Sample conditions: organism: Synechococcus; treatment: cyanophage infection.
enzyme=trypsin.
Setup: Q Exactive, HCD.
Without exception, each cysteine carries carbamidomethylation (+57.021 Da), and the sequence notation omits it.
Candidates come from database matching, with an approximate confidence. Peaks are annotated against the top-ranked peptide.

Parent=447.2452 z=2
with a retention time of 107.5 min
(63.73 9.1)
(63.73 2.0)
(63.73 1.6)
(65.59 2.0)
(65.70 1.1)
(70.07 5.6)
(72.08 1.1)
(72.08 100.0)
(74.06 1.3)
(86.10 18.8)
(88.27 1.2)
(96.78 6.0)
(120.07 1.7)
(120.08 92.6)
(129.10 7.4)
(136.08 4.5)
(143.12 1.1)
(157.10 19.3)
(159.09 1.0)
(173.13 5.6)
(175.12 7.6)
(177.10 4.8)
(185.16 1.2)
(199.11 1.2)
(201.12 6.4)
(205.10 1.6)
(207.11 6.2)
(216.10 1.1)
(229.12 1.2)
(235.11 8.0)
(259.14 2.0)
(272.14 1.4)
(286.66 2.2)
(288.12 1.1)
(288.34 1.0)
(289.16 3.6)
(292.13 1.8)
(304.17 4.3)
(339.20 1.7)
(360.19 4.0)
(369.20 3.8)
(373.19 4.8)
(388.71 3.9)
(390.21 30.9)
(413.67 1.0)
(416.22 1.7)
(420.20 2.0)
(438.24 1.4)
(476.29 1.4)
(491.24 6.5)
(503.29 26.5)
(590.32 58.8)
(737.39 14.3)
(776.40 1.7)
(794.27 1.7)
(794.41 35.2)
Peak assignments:
- y1, 175.12
- y2, 289.16
- y3, 390.21
- y4, 503.29
- y5, 590.32
- y6, 737.39
- y6^2+, 369.20
- y7, 794.41
- b2, 157.10
- b3, 304.17
- y2-NH3, 272.14
- y5-H2O^2+, 286.66
- y6-H2O^2+, 360.19
- y7-H2O, 776.40
- y7-H2O^2+, 388.71
- b4-H2O, 373.19
- a2, 129.10
- prec-H2O^2+, 438.24
- internal-SI-CO, 173.13
- internal-GF-CO, 177.10
- internal-SI, 201.12
- internal-GF, 205.10
- internal-FS-CO, 207.11
- internal-TN, 216.10
- internal-FS, 235.11
- internal-GFS, 292.13
- V immonium, 72.08
- T immonium, 74.06
- L/I immonium, 86.10
- F immonium, 120.08
ID: VGFSITNR (prob. 0.99)
Modified residues: none
Formula: C39H64N12O12
Mass error: -0.9 ppm
Cleavages seen: 7 of 7
Residues the ladder does not order: none